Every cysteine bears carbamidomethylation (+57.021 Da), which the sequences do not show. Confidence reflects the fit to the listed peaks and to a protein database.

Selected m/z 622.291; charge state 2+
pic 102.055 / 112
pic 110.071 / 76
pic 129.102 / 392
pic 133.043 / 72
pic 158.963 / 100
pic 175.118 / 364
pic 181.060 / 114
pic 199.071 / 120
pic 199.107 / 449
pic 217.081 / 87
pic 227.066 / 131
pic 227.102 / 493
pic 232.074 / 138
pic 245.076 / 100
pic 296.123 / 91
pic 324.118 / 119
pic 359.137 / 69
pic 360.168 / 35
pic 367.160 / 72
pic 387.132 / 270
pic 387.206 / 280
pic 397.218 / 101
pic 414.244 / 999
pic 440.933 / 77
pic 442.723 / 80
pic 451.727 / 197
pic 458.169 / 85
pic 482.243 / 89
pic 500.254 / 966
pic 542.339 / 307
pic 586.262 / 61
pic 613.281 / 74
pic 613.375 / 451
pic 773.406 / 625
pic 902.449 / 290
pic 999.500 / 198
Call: EDPECAKPAAR
Confidence in the match: near certain
Modified residues: only the fixed ones; Chemical formula: C50H82N16O19S; Monoisotopic mass: 1242.5663 Da; Backbone bonds with an ion: 7 of 10; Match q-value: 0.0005; Residues whose order the peaks leave open: E1-D2, P8-A10
Annotated peaks:
mz,ion
102.055,a1
133.043,imm(C(cam))
175.118,y1
199.107,internal PE-CO
217.081,a2
227.066,b2-H2O
227.102,internal PE
232.074,internal CA
245.076,b2
324.118,b3-H2O
360.168,internal CAK
387.132,internal PEC
387.206,y7^2+
397.218,y4-NH3
414.244,y4
442.723,y8-H2O^2+
451.727,y8^2+
458.169,internal PECA
500.254,y9^2+
542.339,y5
586.262,internal PECAK
613.281,precursor-H2O^2+
613.375,y6
773.406,y7
902.449,y8
999.500,y9

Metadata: Source organism: Rattus norvegicus. Sample details: method: nanoLC-MS/MS, data-dependent acquisition, label-free. Proteolysis was carried out with trypsin.